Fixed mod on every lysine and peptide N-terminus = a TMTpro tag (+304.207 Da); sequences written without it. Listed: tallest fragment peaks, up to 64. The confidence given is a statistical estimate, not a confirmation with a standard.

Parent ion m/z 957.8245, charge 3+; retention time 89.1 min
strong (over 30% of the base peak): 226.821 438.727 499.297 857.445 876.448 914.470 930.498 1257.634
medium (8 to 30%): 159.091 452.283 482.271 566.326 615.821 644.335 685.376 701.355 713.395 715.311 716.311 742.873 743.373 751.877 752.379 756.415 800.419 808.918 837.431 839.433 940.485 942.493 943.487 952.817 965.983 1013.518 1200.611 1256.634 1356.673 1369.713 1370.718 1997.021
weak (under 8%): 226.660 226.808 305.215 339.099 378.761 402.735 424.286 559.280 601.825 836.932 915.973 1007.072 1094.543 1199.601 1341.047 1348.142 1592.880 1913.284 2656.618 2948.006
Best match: RDNADPSGLGNTLGWAWAWPLNR
Chance of being right: 0.99
Modified residues: only the fixed ones; Elemental formula: C123[13C]7H192N36[15N]2O36; Mass error: -0.7 ppm; Cleavages seen: 12 of 22; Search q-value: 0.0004; Neutral mass: 2870.452 Da; Residues the ladder does not order: R1-D5, P6-G8, W15-A16, P20-R23
Fragment matches: y4 499.30, y5 685.38, y6 756.42, y7 942.49, y9 1199.60, y10 1256.63, y11 1369.71, b5 876.45, b5²⁺ 438.73, b8²⁺ 559.28, b9²⁺ 615.82, b10²⁺ 644.34, b11²⁺ 701.36, b12²⁺ 751.88, b14²⁺ 836.93, y4-NH3 482.27, b12-H2O²⁺ 742.87, imm(W) 159.09, whole tag 305.22, b12-H2O²⁺ M+1 743.37, b12²⁺ M+1 752.38, y9 M+1 1200.61, y10 M+1 1257.63, y11 M+1 1370.72

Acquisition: Proteins were proteolysed with trypsin. Run on Orbitrap Fusion Lumos.